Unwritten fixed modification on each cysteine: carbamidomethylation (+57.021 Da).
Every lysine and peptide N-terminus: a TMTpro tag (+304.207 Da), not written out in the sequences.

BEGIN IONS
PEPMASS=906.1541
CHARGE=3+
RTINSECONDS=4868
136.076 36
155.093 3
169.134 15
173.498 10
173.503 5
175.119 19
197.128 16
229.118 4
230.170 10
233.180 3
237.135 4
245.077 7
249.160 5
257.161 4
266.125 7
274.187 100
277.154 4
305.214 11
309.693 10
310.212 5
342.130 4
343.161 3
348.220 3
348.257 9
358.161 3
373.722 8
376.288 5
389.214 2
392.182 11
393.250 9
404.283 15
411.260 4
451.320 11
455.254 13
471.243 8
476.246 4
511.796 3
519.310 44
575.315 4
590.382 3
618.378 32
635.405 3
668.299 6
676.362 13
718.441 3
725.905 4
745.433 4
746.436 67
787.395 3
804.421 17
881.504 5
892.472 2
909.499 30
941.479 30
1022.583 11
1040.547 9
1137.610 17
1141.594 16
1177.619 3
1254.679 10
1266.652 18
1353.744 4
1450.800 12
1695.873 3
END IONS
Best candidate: VDVQYLDEPVLTVHQTVSDVR 0.99
Bonds covered: 20 of 20
Measured neutral mass: 2715.440 Da
Labelled peaks: Y immonium (136.08) | PV-CO internal (169.13) | y1 (175.12) | PV internal (197.13) | LD internal (229.12) | VH internal (237.14) | DE internal (245.08) | YL-CO internal (249.16) | y2-NH3 (257.16) | HQ internal (266.13) | y2 (274.19) | YL internal (277.15) | whole tag (305.21) | PVL internal (310.21) | DEP internal (342.13) | DVQ internal (343.16) | LDE internal (358.16) | a1 (376.29) | y3 (389.21) | YLD internal (392.18) | b1 (404.28) | PVLT internal (411.26) | y8 2+ (471.24) | y4 (476.25) | b2 (519.31) | y5 (575.32) | a3 (590.38) | b3 (618.38) | y6 (676.36) | a4 (718.44) | y13 2+ (725.91) | b4 (746.44) | y7-NH3 (787.40) | y7 (804.42) | a5 (881.50) | b5-NH3 (892.47) | b5 (909.50) | y8 (941.48) | b6 (1022.58) | y9 (1040.55) | b7 (1137.61) | y10 (1141.59) | y11 (1254.68) | b8 (1266.65) | y12 (1353.74) | y13 (1450.80)

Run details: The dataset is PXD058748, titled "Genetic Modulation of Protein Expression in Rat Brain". The sample was prepared from Rattus norvegicus. The peptides come from proteins digested with trypsin. Note that the data were acquired on Orbitrap Fusion with HCD fragmentation.